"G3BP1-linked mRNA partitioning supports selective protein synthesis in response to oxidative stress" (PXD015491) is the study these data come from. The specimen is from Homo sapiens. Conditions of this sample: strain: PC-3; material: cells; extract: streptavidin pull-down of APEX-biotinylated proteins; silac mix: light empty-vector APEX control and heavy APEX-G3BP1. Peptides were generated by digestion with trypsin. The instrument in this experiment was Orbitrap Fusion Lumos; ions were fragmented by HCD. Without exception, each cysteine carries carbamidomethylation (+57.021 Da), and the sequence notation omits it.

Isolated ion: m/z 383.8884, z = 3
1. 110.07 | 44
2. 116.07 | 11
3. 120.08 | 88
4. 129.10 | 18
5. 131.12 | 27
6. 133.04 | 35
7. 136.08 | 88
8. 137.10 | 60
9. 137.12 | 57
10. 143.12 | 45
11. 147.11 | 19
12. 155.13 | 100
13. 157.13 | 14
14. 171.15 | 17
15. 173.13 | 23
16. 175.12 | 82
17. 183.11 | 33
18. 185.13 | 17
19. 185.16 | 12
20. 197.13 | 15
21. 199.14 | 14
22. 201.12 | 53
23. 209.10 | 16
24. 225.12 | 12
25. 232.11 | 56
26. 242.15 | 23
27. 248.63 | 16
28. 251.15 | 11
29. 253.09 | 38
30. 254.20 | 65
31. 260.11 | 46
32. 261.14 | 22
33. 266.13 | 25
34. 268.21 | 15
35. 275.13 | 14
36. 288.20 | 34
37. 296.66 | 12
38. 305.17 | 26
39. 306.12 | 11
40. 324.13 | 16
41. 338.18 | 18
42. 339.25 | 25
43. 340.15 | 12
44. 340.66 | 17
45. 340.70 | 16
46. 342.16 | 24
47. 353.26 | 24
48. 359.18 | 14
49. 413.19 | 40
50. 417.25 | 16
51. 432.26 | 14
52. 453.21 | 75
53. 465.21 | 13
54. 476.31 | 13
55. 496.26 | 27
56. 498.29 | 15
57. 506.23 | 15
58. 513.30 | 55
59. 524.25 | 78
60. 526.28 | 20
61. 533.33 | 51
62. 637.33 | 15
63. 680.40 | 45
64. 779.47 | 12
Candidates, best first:
1) LQEVFGHAIK[Label:13C(6)15N(2)] | high, 99%
Modifications: a heavy SILAC label on K10 | Molecular formula: C47[13C]6H84N12[15N]2O14 | Mass error: +0.0 ppm | Explained intensity: 30% | Backbone bonds with an ion: 8 of 9 | Observed mass: 1148.643 Da
Fragment assignments: imm(H) at 110.07 | imm(F) at 120.08 | y(1)-H2O+ at 137.12 | y(1)+ at 155.13 | b(2)-NH3+ at 225.12 | b(2)+ at 242.15 | internal-GHA at 266.13 | y(2)+ at 268.21 | y(3)+ at 339.25 | y(6)++ at 340.70 | internal-FGH at 342.16 | internal-FGHA at 413.19 | y(4)+ at 476.31 | y(5)+ at 533.33 | y(6)+ at 680.40 | y(7)+ at 779.47